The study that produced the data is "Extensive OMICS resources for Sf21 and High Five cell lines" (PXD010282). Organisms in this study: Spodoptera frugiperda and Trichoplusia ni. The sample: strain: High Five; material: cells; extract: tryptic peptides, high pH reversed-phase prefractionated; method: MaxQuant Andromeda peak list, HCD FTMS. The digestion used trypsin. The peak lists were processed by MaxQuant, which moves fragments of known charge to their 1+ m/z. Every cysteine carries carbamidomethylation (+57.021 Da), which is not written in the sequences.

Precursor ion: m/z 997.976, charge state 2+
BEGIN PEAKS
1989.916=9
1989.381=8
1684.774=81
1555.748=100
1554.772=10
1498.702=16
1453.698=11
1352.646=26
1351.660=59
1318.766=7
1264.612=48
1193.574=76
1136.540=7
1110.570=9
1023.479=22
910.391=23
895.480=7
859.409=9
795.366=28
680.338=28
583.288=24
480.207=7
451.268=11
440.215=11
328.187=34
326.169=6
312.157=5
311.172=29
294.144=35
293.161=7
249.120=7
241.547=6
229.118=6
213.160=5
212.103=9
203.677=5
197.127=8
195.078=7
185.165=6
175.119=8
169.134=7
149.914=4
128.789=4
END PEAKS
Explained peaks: y1 at 175.119 | y3 at 451.268 | y5 at 680.338 | y6 at 795.366 | y7 at 910.391 | y8 at 1023.479 | y9 at 1136.540 | y10 at 1193.574 | y11 at 1264.612 | y12 at 1351.660 | y13 at 1498.702 | y14 at 1555.748 | y15 at 1684.774 | b2 at 212.103 | b3 at 311.172 | b4 at 440.215 | b9 at 859.409 | b2-NH3 at 195.078 | b3-H2O at 293.161 | b3-NH3 at 294.144 | b5-NH3 at 480.207 | internal PV-CO at 169.134 | internal PV at 197.127 | internal VE at 229.118 | internal PVE at 326.169
Potential peptides:
1) NPVEGFSAGLIDDNDIYR (confidence 99%)
Modifications: none; Elemental formula: C87H131N23O31; Intensity explained: 78%; Backbone bonds with an ion: 14 of 17; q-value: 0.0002; Measured neutral mass: 1993.937 Da; Order not fixed by the main ion series: N1-P2, N14-D15, I16-Y17